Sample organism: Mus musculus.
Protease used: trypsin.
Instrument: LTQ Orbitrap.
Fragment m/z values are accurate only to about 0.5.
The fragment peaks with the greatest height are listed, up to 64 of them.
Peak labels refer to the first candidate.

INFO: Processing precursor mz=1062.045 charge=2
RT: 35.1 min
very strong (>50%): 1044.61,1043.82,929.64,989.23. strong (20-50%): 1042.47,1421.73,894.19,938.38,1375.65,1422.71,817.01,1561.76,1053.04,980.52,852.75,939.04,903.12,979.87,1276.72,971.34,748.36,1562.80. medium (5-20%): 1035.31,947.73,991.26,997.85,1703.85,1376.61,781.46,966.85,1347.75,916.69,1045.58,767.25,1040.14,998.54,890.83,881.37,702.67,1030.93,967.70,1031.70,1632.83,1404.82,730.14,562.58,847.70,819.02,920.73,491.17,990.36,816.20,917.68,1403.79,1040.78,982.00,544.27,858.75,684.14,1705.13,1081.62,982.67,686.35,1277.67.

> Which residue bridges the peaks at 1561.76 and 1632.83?
The gap equals 71.07 and corresponds to alanine (A), which has a residue mass of 71.04.

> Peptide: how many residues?
22 residues in total.

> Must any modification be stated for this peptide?
No.

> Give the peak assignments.
491.17 y5 | 748.36 y8 +GEA | 1081.62 y11 +PHV | 1421.73 y14 +PSR | 819.02 y16++ +SQ | 947.73 y19++ +LGS | 991.26 y20++ +S | 1042.47 b11 | 1276.72 b13 +PH | 1375.65 b14 +V | 1561.76 b16 +GE | 1632.83 b17 +A | 817.01 b17++ | 1703.85 b18 +A | 903.12 b19++ +T | 989.23 b21++ +AT | 544.27 y6-H2O | 1403.79 y14-H2O | 982.00 y20-H2O++ | 684.14 b8-H2O | 781.46 b9-H2O or b16++ | 938.38 b20++ or y19-H2O++ | 1053.04 parent-H2O++ | 1277.67 b13 isotope | 1376.61 b14 isotope | 1422.71 y14 isotope | 1562.80 b16 isotope

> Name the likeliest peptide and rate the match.
AASLGSSQPSRPHVGEAATATK
Estimated probability: 0.99
Other possibilities: none in contention

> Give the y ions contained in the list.
y5, y8, y11, y14, y16, y19 and y20.

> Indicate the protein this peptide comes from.
Calpastatin (Cast, P51125), residues 49 to 70.

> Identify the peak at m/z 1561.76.
What appears at m/z 1561.76 is b16, namely the first 16 residues (AASLGSSQPSRPHVGE), charge 1+.